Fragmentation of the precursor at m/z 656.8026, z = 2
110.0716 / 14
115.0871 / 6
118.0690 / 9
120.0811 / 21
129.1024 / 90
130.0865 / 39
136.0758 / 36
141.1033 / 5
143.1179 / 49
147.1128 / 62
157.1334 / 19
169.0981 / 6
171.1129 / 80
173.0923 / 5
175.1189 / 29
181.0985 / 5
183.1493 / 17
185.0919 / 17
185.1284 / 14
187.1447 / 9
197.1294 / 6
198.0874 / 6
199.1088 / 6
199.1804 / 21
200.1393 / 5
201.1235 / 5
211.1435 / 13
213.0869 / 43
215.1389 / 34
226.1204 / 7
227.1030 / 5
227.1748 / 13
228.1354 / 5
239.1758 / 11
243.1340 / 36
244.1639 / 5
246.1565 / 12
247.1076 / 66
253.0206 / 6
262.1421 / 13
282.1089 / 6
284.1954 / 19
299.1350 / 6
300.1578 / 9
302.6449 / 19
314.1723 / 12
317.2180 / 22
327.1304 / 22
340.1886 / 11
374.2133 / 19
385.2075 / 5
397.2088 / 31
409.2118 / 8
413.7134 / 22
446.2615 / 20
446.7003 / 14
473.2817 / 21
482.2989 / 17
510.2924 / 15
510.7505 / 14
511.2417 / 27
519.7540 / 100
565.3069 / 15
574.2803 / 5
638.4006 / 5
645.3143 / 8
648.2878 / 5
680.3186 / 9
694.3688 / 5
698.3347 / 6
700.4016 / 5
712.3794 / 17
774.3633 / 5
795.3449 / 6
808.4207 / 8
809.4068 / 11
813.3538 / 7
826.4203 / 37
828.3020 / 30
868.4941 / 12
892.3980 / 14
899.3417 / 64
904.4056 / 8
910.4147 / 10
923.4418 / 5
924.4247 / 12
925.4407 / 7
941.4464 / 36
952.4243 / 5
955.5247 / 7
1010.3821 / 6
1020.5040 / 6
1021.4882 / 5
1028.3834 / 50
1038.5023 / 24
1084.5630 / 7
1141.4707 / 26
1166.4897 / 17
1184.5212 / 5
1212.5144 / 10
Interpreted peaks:
y1 147.1128
y2 262.1421
y3 409.2118
y4 565.3069
y5 712.3794
y6 826.4203
y6(2+) 413.7134
y7 941.4464
y8 1038.5023
y8(2+) 519.7540
b9 1166.4897
y1-H2O 129.1024
y1-NH3 130.0865
y5-H2O 694.3688
y7-H2O 923.4418
y7-NH3 924.4247
y8-H2O(2+) 510.7505
y8-NH3(2+) 511.2417
a2 247.1076
prec-NH3(2+) 648.2878
int(PDN) 327.1304
imm(F) 120.0811
imm(Y) 136.0758
Putative peptide: (-17.03)-QYPDNFRFDK - 99%
Modifications: cyclisation to pyroglutamate on the N-terminus
Formula: C61H81N15O18
Calculated mass: 1311.5884 Da
Precursor error: +1.7 ppm
Matched intensity: 38%
Protein match: Ferredoxin--NADP reductase, chloroplastic (LOC100843597, I1GMK0)
Location: 289-298

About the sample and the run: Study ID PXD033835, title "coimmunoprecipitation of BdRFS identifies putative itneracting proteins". The analysed material came from Brachypodium distachyon. The study looks for proteins that interact with the Brachypodium distachyon Regulator of Stress and Flowering protein (BdRFS) in healthy leaf tissue. An N-terminally His-SUMO-tagged BdRFS, truncated by its first 45 residues to make it soluble, was used as bait for co-immunoprecipitation, and the eluted proteins were identified by LC-MS/MS. The sample: material: leaf; health: healthy; extract: co-immunoprecipitation eluate, in-gel trypsin digest. Cleavage enzyme: trypsin. The instrument in this experiment was Q Exactive HF; ions were fragmented by HCD.